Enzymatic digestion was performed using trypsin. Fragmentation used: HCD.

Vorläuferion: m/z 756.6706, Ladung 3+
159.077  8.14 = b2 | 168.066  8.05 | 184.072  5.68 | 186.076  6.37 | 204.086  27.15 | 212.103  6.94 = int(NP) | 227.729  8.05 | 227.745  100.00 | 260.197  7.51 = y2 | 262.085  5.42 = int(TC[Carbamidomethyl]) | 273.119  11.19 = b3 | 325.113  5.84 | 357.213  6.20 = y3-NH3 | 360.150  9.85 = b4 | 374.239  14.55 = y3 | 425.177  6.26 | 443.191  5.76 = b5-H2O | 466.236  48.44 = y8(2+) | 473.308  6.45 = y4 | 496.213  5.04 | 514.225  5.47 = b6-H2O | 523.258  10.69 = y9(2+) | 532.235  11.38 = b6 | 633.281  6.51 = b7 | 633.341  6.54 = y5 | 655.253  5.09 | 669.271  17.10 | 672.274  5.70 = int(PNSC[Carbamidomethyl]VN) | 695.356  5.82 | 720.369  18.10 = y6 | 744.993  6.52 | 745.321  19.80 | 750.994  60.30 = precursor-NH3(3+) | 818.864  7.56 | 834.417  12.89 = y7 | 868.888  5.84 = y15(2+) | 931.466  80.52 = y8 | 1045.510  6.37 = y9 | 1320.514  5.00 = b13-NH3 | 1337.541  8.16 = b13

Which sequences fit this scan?
TGNSTATC[Carbamidomethyl]TTNNNPNSC[Carbamidomethyl]VNIK
Estimated confidence: 99%

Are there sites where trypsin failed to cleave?
None present.

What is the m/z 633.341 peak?
Assignment for m/z 633.341: y5, i.e. the last 5 residues (CVNIK), charge 1+.

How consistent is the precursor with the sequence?
That is an error of -0.3 ppm, since the calculated m/z is 756.6708.